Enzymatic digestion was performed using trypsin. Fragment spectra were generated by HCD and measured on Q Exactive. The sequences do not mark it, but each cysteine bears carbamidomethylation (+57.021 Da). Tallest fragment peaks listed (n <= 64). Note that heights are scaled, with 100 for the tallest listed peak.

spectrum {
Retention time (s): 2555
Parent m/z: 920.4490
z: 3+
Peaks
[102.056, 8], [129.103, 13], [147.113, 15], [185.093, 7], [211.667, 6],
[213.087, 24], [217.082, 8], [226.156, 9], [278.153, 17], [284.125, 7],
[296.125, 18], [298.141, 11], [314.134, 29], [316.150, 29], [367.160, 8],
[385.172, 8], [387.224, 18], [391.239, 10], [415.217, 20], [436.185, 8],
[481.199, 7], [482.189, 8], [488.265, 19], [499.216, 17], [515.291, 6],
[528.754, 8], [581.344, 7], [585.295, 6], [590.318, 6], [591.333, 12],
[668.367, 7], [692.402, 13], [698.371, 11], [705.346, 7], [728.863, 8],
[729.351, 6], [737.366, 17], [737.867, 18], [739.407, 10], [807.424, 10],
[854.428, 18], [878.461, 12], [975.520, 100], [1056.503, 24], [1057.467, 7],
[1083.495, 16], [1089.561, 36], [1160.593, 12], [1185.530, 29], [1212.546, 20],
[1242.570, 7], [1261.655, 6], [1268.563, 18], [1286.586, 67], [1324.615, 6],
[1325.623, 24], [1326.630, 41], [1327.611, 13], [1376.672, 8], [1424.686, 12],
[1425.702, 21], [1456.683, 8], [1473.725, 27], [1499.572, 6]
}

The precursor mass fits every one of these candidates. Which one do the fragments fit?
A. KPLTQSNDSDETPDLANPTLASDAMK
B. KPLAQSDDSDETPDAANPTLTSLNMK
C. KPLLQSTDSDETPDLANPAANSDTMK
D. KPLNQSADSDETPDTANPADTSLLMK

Select D (KPLNQSADSDETPDTANPADTSLLMK).

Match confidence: strong, 90%
Labelled peaks:
| m/z | ion |
|---|---|
| 147.113 | y1 |
| 278.153 | y2 |
| 391.239 | y3 |
| 692.402 | y6 |
| 807.424 | y7 |
| 878.461 | y8 |
| 975.520 | y9 |
| 488.265 | y9^2+ |
| 1089.561 | y10 |
| 1160.593 | y11 |
| 1261.655 | y12 |
| 1376.672 | y13 |
| 1473.725 | y14 |
| 737.366 | y14^2+ |
| 226.156 | b2 |
| 581.344 | b5 |
| 668.367 | b6 |
| 739.407 | b7 |
| 854.428 | b8 |
| 1056.503 | b10 |
| 528.754 | b10^2+ |
| 1185.530 | b11 |
| 1286.586 | b12 |
| 129.103 | y1-H2O |
| 1456.683 | y14-NH3 |
| 728.863 | y14-NH3^2+ |
| 1268.563 | b12-H2O |
| 185.093 | internal PD-CO |
| 213.087 | internal PD |
| 217.082 | internal DT |
| 284.125 | internal PAD |
| 296.125 | internal TPD-H2O |
| 314.134 | internal TPD |
| 385.172 | internal PDTA |
| 499.216 | internal PDTAN |
| 102.056 | Imm-E |
| 737.867 | y14^2+ M+1 |